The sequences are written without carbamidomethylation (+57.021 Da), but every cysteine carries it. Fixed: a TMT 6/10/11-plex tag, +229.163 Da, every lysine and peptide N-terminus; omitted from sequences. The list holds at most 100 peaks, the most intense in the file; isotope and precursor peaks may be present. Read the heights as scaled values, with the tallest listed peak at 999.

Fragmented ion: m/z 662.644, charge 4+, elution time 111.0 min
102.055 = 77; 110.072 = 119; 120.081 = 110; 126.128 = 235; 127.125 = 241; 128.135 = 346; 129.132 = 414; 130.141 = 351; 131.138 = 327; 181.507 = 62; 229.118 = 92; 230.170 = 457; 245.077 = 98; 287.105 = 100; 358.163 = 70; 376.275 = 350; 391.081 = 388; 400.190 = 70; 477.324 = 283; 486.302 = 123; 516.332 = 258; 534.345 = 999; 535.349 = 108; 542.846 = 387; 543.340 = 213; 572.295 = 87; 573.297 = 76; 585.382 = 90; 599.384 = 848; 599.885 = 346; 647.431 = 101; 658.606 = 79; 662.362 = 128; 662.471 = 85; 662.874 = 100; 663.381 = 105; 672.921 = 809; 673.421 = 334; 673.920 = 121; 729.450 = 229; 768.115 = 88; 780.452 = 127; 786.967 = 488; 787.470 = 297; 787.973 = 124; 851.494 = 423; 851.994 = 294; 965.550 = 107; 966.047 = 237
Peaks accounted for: immonium E at 102.06, immonium F at 120.08, reporter ion at 126.13, reporter ion at 127.13, reporter ion at 128.14, reporter ion at 129.13, reporter ion at 130.14, reporter ion at 131.14, int(ID) at 229.12, whole tag at 230.17, int(DE) at 245.08, int(IDE) at 358.16, y1 at 376.28, y2 at 477.32, b5++ at 486.30, y3-H2O at 516.33, y3 at 534.35, y3 13C at 535.35, b6++ at 542.85, b7++ at 599.38, b7++ 13C at 599.89, y4 at 647.43, b8++ at 672.92, b8++ 13C at 673.42, b8++ 13C2 at 673.92, b9++ at 729.45, b10++ at 786.97, b10++ 13C at 787.47, b10++ 13C2 at 787.97, b11++ at 851.49, b11++ 13C at 851.99, b13++ at 965.55, b13++ 13C at 966.05
Likeliest peptide: EKAPSIIFIDELDAIGTK, 99%
Mods: only the fixed ones | Chemical formula: C113[13C]12H206N23[15N]3O35 | Matched intensity: 84% | Backbone bonds with an ion: 12 of 17 | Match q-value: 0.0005 | Protein: 26S proteasome regulatory subunit 6A (Psmc3, O88685) | Protein positions: 280-297 | Organism: Mus musculus | Observed mass: 2646.547 Da | Order not shown by the fragments: E1-S5, L12-D13

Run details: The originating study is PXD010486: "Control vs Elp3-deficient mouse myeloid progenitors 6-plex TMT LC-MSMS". The sample analysed here came from Mus musculus. FACS-sorted Lin- Sca1- Kit+ cells; RIPA lysis, methanol-chloroform precipitation, TCEP/iodoacetamide, trypsin; TMT 6-plex labelling, offline C18 reversed-phase fractionation into 10 pools; nanoLC C18, Q Exactive Plus, top-20 DDA HCD. Conditions of this sample: material: bone marrow myeloid progenitor cells (Lineage- Sca1- Kit+); genotypes mixed: control (Elp3 floxed) and Elp3-deficient (Elp3 floxed vav-iCre), 3 each. Digest: trypsin.